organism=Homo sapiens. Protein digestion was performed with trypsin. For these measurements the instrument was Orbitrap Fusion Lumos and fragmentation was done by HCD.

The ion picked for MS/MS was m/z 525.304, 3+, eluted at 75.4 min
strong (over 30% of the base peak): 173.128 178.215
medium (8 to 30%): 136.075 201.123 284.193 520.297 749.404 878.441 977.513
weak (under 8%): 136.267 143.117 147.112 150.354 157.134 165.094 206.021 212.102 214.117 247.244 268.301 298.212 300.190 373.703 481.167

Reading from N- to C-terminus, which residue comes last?
K = lysine.

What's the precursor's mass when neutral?
First m/z − 1.00728, then × 3: 1572.890 Da.

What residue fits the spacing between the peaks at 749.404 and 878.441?
The separation is 129.037, consistent with glutamate (E) at residue mass 129.043.

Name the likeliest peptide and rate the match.
#1 SLVALLVETQMK(gg)K - strong

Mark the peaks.
| m/z | ion |
|---|---|
| 173.128 | a2 |
| 878.441 | y6 |
| 977.513 | y7 |
| 201.123 | b2 |
| 749.404 | y5 |
| 520.297 | y3 |
| 298.212 | internal ALL |
| 300.190 | b3 |
| 147.112 | y1 |

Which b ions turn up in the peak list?
b2 and b3.

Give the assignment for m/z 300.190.
The signal at m/z 300.190 is annotated b3: the first 3 residues (SLV), charge 1+.